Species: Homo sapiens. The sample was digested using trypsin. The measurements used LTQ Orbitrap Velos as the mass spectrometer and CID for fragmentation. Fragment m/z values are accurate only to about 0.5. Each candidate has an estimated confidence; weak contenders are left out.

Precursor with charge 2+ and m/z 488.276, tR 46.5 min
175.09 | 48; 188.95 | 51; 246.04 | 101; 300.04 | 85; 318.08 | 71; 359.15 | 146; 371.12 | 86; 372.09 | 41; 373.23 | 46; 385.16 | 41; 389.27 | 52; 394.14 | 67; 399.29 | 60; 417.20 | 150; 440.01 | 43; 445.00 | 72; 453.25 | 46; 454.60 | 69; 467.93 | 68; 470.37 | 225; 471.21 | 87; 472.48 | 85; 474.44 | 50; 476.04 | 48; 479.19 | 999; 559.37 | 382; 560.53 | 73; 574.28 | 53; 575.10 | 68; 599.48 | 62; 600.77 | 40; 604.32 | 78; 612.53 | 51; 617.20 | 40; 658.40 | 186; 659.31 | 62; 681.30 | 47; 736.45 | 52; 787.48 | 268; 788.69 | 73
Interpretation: STEVSILAR
Confidence: firm, 99%
Modifications: none
Intensity explained: 64%
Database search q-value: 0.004
Organism: Homo sapiens
Measured neutral mass: 974.537 Da
Termini: one end was not made by the enzyme
Order not fixed by the main ion series: S1-T2
Peak assignments: 175.09 y1, 188.95 b2, 246.04 y2, 300.04 b3-H2O, 318.08 b3, 359.15 y3, 399.29 b4-H2O, 417.20 b4, 472.48 y4, 479.19 precursor-H2O++, 559.37 y5, 560.53 y5 M+1, 617.20 b6, 658.40 y6, 659.31 y6 M+1, 787.48 y7